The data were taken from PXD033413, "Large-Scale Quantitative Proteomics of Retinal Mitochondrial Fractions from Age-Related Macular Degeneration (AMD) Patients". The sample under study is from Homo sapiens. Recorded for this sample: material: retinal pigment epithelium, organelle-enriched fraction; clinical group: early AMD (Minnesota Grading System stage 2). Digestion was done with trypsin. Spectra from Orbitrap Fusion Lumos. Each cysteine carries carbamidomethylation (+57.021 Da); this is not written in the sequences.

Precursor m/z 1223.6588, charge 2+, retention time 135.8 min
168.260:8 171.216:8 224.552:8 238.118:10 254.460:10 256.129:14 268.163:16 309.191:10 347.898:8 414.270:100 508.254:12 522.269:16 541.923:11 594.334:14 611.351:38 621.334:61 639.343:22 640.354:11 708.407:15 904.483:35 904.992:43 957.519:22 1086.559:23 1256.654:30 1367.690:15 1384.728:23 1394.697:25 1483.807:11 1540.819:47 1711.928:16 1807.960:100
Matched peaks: 1807.960 = y18, 414.270 = y4, 621.334 = b8-H2O, 1540.819 = y15, 904.992 = y18++ 13C, 611.351 = a8, 904.483 = y18++, 1256.654 = y12, 1384.728 = y13, 1086.559 = y10, 639.343 = b8, 957.519 = y9, 268.163 = int. GLP, 1367.690 = y13-NH3, 256.129 = b3, 508.254 = b7-H2O, 1483.807 = y14, 238.118 = b3-H2O
Ranking:
- GPTVGGGLPGIGVQGLEGNLQMPGIK: high
Modifications: none | Chemical formula: C107H180N30O33S | Protein match: Neuroblast differentiation-associated protein AHNAK (AHNAK, Q09666) | Protein positions: 5473-5498